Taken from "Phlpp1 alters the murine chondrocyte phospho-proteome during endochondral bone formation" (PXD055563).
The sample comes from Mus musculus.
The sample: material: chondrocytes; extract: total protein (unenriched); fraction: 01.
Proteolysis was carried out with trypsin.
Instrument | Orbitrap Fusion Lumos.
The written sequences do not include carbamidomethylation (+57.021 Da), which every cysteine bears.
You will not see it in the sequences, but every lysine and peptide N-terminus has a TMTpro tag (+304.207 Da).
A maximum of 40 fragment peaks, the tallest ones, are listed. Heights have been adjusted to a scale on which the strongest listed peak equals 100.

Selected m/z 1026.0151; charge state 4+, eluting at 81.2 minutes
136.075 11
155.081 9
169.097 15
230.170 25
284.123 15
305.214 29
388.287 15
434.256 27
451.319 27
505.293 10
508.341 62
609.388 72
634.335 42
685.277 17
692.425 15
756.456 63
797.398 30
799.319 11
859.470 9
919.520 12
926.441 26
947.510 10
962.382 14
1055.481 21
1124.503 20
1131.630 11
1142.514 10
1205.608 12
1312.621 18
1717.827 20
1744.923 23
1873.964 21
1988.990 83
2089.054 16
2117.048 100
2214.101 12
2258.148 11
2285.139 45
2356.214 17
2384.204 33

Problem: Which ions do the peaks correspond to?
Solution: b13+ (2117.048), b12+ (1988.990), y3+ (609.388), y4+ (756.456), y2+ (508.341), b15+ (2285.139), b3+ (634.335), b16+ (2384.204), b4+ (797.398), intact tag (305.214), y1+ (451.319), b1+ (434.256), b5+ (926.441), b10+ (1744.923), b6+ (1055.481), b11+ (1873.964), b7-H2O+ (1124.503), y13+ (1717.827), b9+ (1312.621), a16+ (2356.214), a13+ (2089.054), internal-PA (169.097), internal-PGE (284.123), y8+ (1205.608), b14+ (2214.101), y5+ (919.520), imm. Y (136.075), b2+ (505.293), b7+ (1142.514), internal-PG (155.081)

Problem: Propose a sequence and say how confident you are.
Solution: EAEYEESVAKEDQPAVPGETQGDNYFTGK [0.99]

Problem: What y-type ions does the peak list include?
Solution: y1, y2, y3, y4, y5, y8 and y13.